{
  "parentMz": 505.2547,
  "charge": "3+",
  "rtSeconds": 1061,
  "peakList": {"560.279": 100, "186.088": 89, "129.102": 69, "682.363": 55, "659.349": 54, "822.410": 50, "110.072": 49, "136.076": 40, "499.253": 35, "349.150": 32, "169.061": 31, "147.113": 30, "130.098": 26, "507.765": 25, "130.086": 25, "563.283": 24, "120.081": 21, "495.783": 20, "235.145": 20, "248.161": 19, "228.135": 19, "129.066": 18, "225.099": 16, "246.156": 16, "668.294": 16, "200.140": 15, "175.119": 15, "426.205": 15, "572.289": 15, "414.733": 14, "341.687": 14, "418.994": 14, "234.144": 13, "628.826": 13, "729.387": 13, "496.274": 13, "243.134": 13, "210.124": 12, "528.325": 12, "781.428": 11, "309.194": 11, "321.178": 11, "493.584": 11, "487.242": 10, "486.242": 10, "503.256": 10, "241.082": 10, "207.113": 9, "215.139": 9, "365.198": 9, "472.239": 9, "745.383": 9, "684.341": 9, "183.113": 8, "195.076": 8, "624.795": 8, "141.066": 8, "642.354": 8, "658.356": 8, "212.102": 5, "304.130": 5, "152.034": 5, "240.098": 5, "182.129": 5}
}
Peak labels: 147.113 -> y1 | 248.161 -> y2 | 642.354 -> y5 | 729.387 -> y6 | 365.198 -> y6²⁺ | 414.733 -> y7²⁺ | 472.239 -> y8²⁺ | 507.765 -> y9²⁺ | 572.289 -> y10²⁺ | 628.826 -> y11²⁺ | 129.102 -> y1-H2O | 130.086 -> y1-NH3 | 563.283 -> y10-H2O²⁺ | 684.341 -> y12-H2O²⁺ | 240.098 -> b2-H2O | 241.082 -> b2-NH3 | 668.294 -> b6-H2O | 560.279 -> b10-H2O²⁺ | 624.795 -> b11-H2O²⁺ | 499.253 -> parent-H2O³⁺ | 110.072 -> imm H
Proposed sequence: QELEADVSHKETK 0.99
PTMs: none; Molecular formula: C63H104N18O25; Monoisotopic mass: 1512.7420 Da; Precursor mass error: +0.2 ppm; Share of listed intensity explained: 39%; Cleavages seen: 9 of 12; Protein: ATPase family AAA domain-containing protein 5 (ATAD5, Q96QE3); Protein positions: 985-997; Organism: Homo sapiens; Order not fixed by the main ion series: Q1-E2, H9-E11

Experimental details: The sample was taken from Homo sapiens. Conditions of this sample: method: label-free. Proteins were digested with trypsin. Acquired with HCD fragmentation.